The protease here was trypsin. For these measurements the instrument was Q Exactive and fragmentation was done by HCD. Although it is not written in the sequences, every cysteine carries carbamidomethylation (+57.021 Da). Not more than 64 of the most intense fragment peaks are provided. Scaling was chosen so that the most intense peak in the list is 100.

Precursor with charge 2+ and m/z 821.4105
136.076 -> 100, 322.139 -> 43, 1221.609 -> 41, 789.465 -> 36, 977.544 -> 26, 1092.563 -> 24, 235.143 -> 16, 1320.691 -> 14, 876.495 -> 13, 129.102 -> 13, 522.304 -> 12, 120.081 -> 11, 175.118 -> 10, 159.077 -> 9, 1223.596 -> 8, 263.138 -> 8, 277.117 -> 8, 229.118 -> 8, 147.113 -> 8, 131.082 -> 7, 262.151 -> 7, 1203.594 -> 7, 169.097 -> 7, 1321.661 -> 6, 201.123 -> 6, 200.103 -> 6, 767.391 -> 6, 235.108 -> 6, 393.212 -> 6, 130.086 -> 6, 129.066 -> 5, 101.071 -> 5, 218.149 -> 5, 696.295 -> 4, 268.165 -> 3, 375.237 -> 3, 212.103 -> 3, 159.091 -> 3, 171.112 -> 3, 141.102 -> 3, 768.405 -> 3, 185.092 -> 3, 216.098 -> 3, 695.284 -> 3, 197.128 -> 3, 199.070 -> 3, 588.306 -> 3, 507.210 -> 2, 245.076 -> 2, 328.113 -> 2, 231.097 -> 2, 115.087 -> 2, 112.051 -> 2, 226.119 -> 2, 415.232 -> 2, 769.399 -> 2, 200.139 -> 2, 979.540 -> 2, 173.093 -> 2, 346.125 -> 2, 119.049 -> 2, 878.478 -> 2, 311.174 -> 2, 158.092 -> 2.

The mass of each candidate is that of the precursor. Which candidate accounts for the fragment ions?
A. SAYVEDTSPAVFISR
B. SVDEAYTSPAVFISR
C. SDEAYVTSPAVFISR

Option: A; peptide: SAYVEDTSPAVFISR.

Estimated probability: 99%
Labelled peaks:
- y1 +R, 175.118
- y2 +S, 262.151
- y3 +I, 375.237
- y4 +F, 522.304
- y7 +PAV, 789.465
- y8 +S, 876.495
- y9 +T, 977.544
- y10 +D, 1092.563
- y11 +E, 1221.609
- y12 +V, 1320.691
- b2 +SA, 159.077
- b3 +Y, 322.139
- y1-NH3, 158.092
- y11-H2O, 1203.594
- a2, 131.082
- int PA-CO, 141.102
- int PA, 169.097
- int AV, 171.112
- int SP, 185.092
- int IS, 201.123
- int VE, 229.118
- int AY, 235.108
- int YV-CO, 235.143
- int ED, 245.076
- int YV, 263.138
- int PAV, 268.165
- int EDT-H2O, 328.113
- int EDT, 346.125
- int PAVF, 415.232
- int YVED, 507.210
- imm. F, 120.081
- imm. Y, 136.076